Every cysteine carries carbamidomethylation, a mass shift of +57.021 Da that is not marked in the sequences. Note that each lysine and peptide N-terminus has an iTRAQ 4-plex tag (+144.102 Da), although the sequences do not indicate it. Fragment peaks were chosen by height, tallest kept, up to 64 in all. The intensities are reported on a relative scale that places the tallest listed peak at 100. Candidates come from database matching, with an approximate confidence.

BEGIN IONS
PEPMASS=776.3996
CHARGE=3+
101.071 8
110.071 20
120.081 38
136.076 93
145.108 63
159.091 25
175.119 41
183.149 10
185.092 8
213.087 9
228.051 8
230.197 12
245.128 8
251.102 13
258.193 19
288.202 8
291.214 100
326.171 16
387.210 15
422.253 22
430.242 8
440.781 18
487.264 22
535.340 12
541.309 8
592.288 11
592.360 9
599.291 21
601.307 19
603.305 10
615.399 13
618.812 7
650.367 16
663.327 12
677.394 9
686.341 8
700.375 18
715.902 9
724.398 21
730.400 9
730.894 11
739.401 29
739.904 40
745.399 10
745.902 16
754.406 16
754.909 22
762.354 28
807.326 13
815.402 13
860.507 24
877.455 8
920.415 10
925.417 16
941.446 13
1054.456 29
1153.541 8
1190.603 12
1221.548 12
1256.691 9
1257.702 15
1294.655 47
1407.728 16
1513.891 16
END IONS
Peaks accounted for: 291.214 = y1 +K, 422.253 = y2 +M, 535.340 = y3 +L, 650.367 = y4 +D, 860.507 = y6 +PI, 387.210 = b2 +NQ, 599.291 = b4 +PD, 762.354 = b5 +Y, 925.417 = b6 +Y, 1054.456 = b7 +E, 1153.541 = b8 +V, 1256.691 = y10-NH3, 326.171 = internal PID, 101.071 = immonium Q, 136.076 = immonium Y, 145.108 = tag ion
Possible sequences:
#1 NQPDYYEVVSQPIDLMK [0.99]
Precursor error: +0.5 ppm
Share of listed intensity explained: 39%
Bonds covered: 11 of 16
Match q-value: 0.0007
Protein's organism: Mus musculus
Observed mass: 2326.177 Da
Order taken from the database: N1-Q2, P3-D4, V9-Q11, P12-I13

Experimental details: Organism: Mus musculus. Conditions of this sample: material: sperm; itraq mix: Cmtm4 knockout and wild type. Digest: trypsin. MS used: Q Exactive.